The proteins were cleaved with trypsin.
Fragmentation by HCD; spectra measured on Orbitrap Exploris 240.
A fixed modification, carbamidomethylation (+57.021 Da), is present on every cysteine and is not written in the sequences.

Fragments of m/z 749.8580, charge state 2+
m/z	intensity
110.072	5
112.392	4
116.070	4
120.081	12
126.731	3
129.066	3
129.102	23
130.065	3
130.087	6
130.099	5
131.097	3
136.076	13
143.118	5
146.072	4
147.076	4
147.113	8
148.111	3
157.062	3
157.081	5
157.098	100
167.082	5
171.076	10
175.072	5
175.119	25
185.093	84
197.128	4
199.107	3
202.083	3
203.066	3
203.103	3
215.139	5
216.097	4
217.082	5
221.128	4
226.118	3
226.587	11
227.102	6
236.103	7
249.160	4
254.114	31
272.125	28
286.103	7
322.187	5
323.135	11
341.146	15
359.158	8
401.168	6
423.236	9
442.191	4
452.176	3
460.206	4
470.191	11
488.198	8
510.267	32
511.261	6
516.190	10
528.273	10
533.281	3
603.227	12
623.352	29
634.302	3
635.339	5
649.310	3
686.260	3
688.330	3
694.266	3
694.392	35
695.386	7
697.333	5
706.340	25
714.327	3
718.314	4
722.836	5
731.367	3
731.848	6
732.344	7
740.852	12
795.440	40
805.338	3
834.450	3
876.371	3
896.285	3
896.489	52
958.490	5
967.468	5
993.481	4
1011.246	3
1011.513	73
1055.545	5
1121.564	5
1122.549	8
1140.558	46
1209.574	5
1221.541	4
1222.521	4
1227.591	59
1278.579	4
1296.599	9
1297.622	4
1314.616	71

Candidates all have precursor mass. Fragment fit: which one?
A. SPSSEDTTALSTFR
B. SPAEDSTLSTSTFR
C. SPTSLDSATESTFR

A, that is, SPSSEDTTALSTFR. b and y ions matched in the spectrum: 19 for A, 7 for B and 7 for C.

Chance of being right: 99%
Peak annotations: 120.081 (imm(F)); 147.076 (int SS-CO); 157.062 (int SS-H2O); 157.098 (a2); 167.082 (b2-H2O); 175.072 (int SS); 175.119 (y1); 185.093 (b2); 203.103 (int TT); 217.082 (int SE); 254.114 (b3-H2O); 272.125 (b3); 322.187 (y2); 341.146 (b4-H2O); 359.158 (b4); 401.168 (int PSSE); 423.236 (y3); 460.206 (a5); 470.191 (b5-H2O); 488.198 (b5); 510.267 (y4); 603.227 (b6); 623.352 (y5); 686.260 (b7-H2O); 694.392 (y6); 697.333 (y13-H2O 2+); 706.340 (y13 2+); 740.852 (precursor-H2O 2+); 795.440 (y7); 876.371 (b9); 896.489 (y8); 1011.513 (y9); 1122.549 (y10-H2O); 1140.558 (y10); 1209.574 (y11-H2O); 1227.591 (y11); 1296.599 (y12-H2O); 1314.616 (y12)